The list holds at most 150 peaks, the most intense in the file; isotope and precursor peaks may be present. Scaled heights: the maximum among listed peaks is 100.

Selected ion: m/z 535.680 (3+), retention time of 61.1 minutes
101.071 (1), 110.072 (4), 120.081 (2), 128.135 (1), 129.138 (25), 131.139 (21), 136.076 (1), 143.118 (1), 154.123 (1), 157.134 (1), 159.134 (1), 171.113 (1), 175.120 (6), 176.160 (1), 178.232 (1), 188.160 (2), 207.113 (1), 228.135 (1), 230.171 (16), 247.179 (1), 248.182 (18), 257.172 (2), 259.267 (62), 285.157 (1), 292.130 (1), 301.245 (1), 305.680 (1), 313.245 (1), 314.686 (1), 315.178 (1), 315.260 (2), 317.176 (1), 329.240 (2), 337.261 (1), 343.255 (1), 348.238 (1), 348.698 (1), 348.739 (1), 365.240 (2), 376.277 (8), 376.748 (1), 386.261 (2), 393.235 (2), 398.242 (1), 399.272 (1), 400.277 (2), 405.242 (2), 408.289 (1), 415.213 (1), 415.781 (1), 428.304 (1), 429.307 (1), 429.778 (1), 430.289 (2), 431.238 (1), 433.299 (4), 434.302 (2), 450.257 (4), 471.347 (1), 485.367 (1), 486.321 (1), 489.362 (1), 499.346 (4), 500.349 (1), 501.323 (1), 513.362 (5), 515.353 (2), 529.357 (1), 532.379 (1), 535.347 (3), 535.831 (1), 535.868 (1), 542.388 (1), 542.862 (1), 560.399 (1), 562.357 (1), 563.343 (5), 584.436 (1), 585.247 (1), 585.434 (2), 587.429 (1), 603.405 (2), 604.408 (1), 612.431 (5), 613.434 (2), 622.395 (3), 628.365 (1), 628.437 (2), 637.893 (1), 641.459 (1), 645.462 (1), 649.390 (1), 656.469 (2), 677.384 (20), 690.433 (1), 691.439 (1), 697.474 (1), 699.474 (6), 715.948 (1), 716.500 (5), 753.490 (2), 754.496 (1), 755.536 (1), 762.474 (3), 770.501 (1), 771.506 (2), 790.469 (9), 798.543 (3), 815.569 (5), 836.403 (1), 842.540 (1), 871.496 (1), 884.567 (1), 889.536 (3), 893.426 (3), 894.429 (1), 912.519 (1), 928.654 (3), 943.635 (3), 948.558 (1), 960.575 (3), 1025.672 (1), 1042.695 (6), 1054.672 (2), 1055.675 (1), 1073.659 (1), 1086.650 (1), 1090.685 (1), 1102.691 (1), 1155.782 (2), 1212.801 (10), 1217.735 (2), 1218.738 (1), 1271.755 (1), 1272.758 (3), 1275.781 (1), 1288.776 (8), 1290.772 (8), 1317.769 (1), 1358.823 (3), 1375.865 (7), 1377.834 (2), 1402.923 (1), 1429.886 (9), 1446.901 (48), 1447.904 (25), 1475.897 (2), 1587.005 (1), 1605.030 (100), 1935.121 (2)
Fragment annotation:
  1605.030 precursor
  129.138 reporter
  131.139 reporter
  677.384 b4
  230.171 tag ion
  1212.801 y9
  790.469 b5
  699.474 y4-NH3
  1042.695 y7
  175.120 y1
  563.343 b3
  815.569 y5
  716.500 y4
  450.257 b2
  960.575 b7
  889.536 b6
  798.543 y5-NH3
  762.474 a5
  928.654 y6
  515.353 y2-NH3
  628.437 y3-NH3
  393.235 b1
  1155.782 y8
  365.240 a1
  542.388 int AIK[+229.1629]
  1073.659 b8
  136.076 imm Y
  649.390 a4
  645.462 y3
  1025.672 y7-NH3
  408.289 y5^2
  348.238 y7^3
  532.379 y2
  285.157 int GIN
  128.135 reporter
  641.459 int VAIK[+229.1629]
  398.242 int GINI
Matches:
- [+229.1629]-YGINIVAIK[+229.1629]R 99%
PTMs: a TMT 6/10/11-plex tag on the N-terminus and a TMT 6/10/11-plex tag on K9
Theoretical neutral mass: 1604.0179 Da
Matched intensity: 45%
Cleavages seen: 9 of 9
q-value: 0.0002
From protein: Ktr system potassium uptake protein C (ktrC, P39760)
Organism: Bacillus subtilis
Residues whose order the peaks leave open: none
Looks chimeric with: [+229.1629]-VVAITGAASGLGK[+229.1629], 3+, precursor 534.67. Ions: y1 376.277, y2 433.299, b3 499.346, y4 603.405, b4 612.431, y5 690.433, b6 770.501

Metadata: Derived from Bacillus subtilis PY79. Sample conditions: strain: PY79; material: mature spores; extract: high pH reversed-phase peptide fraction; fraction: 8. The proteins underwent trypsin digestion. MS instrument: Orbitrap Fusion.